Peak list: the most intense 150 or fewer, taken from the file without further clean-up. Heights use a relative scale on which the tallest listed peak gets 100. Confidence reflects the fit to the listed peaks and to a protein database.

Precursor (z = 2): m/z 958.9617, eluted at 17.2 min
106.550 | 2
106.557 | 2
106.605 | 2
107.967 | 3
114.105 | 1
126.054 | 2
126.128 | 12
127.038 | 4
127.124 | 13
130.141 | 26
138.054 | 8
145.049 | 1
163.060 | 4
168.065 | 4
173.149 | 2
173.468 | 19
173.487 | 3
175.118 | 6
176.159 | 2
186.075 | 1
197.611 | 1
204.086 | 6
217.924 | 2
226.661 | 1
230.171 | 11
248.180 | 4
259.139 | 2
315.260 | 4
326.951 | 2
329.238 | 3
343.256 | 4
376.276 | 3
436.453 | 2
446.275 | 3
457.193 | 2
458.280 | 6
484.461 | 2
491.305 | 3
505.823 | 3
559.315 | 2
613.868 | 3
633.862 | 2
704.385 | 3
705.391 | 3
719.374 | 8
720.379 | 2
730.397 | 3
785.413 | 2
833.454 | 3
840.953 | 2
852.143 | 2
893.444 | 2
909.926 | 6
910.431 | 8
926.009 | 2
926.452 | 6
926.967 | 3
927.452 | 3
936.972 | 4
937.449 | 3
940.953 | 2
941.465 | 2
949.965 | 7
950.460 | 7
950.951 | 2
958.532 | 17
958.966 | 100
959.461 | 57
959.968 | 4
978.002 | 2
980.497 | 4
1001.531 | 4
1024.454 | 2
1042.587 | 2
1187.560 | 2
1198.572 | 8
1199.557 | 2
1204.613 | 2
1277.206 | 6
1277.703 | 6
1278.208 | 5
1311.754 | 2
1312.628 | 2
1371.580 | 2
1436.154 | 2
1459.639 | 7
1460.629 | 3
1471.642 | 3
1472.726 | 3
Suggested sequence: [+229.1629]-LDTGNYSW[+31.9898]GSEAVTR
Estimated confidence: good
Lower-ranked matches: nothing close
Bonds covered: 8 of 14; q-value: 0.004; Protein match: 40S ribosomal protein S8 (CHLRE_06g272800v5, A8HVQ1); Protein's organism: Chlamydomonas reinhardtii; Precursor neutral mass: 1915.909 Da
Annotation: 126.13 is tag reporter, 127.12 is tag reporter, 130.14 is tag reporter, 175.12 is y1, 230.17 is cleaved tag, 259.14 is y2-NH3, 315.26 is a1, 343.26 is b1, 446.28 is y4, 458.28 is b2, 719.37 is y7, 720.38 is y7 isotope, 730.40 is b5, 893.44 is b6, 937.45 is y8, 949.97 is precursor-H2O 2+, 950.46 is precursor-H2O 2+ isotope, 958.97 is precursor 2+, 959.46 is precursor 2+ isotope, 959.97 is precursor 2+ 2nd isotope, 980.50 is b7, 1024.45 is y9, 1187.56 is y10, 1198.57 is b8, 1459.64 is y13, 1471.64 is b11

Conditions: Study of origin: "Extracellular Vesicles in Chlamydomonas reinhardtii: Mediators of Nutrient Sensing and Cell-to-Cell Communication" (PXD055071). Species of origin: Chlamydomonas reinhardtii. Sample conditions: material: extracellular vesicles from culture medium. The sample was digested using trypsin. MS/MS on Orbitrap Fusion, fragmentation by HCD.